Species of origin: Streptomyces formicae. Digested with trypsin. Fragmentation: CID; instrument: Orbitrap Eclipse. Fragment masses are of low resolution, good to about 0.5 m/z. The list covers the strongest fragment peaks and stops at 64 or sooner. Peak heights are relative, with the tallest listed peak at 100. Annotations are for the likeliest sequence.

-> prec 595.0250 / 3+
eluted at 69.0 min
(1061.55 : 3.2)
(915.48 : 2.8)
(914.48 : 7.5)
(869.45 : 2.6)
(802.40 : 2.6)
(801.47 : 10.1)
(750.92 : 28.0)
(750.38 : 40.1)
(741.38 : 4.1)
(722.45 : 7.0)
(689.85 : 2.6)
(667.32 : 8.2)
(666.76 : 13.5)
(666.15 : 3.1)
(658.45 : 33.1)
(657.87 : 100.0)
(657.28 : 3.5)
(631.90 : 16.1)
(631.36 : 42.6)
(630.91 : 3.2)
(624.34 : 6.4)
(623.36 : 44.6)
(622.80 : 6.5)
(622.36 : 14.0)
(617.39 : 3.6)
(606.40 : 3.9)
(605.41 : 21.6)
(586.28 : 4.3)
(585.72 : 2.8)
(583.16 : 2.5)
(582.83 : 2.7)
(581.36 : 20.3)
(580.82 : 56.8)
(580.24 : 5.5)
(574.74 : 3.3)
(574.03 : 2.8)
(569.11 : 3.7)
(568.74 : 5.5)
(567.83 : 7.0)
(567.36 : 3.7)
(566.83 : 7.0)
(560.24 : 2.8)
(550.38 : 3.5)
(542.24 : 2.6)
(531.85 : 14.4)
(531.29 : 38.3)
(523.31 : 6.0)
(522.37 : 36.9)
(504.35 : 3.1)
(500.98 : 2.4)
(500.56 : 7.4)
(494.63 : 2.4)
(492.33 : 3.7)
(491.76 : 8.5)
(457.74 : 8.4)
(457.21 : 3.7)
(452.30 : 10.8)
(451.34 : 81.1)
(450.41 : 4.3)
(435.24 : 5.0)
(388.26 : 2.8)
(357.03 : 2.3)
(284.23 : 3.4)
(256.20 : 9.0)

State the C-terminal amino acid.
Lysine, K.

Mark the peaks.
[(435.24, "y5++"), (451.34, "y1"), (452.30, "y1 13C"), (457.74, "b6++"), (491.76, "y6++"), (504.35, "y2-H2O"), (522.37, "y2"), (523.31, "y2 13C"), (531.29, "b7++"), (580.82, "b8++"), (605.41, "b3 or y3-H2O"), (622.36, "b9-H2O++"), (623.36, "y3"), (624.34, "y3 13C"), (631.36, "b9++"), (657.87, "b10-H2O++"), (666.76, "b10++"), (722.45, "y4"), (801.47, "b5"), (802.40, "b5 13C"), (869.45, "y5"), (914.48, "b6"), (915.48, "b6 13C"), (1061.55, "b7")]

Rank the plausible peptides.
(tmtpro)-SNVPVIM(ox)VTAK(tmtpro)
Estimated probability: 0.99

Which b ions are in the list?
b5, b6, b7, b8, b9 and b10.

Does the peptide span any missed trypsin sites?
Zero.

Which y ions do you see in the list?
y1, y2, y3, y4, y5 and y6.

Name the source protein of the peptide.
Sensory transduction protein RegX3 (KY5_3736c, A0A291QBA7), residues 71 to 81; number of other genes with the same peptide: 1.